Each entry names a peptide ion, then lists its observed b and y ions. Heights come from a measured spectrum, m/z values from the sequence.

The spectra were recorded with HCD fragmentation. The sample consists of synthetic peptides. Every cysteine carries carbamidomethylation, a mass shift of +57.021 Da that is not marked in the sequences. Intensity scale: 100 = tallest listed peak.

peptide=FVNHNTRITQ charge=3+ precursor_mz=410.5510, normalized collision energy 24
	147.076:100% "y1+"
	247.144:13% "b2+"
	248.124:5% "y2+"
	435.222:30% "b7++"
	491.764:19% "b8++"
	492.254:89% "y8++"
	541.789:64% "y9++"
	542.288:74% "b9++"
	618.357:5% "y5+"
	732.400:14% "y6+"
	869.438:5% "b7+"

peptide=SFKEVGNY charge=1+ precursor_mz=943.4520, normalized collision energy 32
	235.108:6% "b2+"
	296.124:3% "y2+"
	353.146:5% "y3+"
	363.203:22% "b3+"
	452.214:4% "y4+"
	492.245:100% "b4+"
	581.257:2% "y5+"
	591.314:45% "b5+"
	648.335:13% "b6+"
	709.352:24% "y6+"
	762.378:6% "b7+"
	856.420:2% "y7+"

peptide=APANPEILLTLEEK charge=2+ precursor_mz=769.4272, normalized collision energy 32
	147.113:8% "y1+"
	169.097:48% "b2+"
	240.134:28% "b3+"
	276.155:14% "y2+"
	354.177:52% "b4+"
	405.198:9% "y3+"
	451.230:2% "b5+"
	518.282:13% "y4+"
	580.273:4% "b6+"
	592.842:18% "y10++"
	619.330:27% "y5+"
	649.864:3% "y11++"
	693.357:5% "b7+"
	732.414:24% "y6+"
	733.909:18% "y13++"
	806.441:5% "b8+"
	845.498:31% "y7+"
	919.525:3% "b9+"
	958.582:19% "y8+"
	1020.572:3% "b10+"
	1087.625:11% "y9+"
	1184.677:100% "y10+"
	1298.720:15% "y11+"
	1369.757:18% "y12+"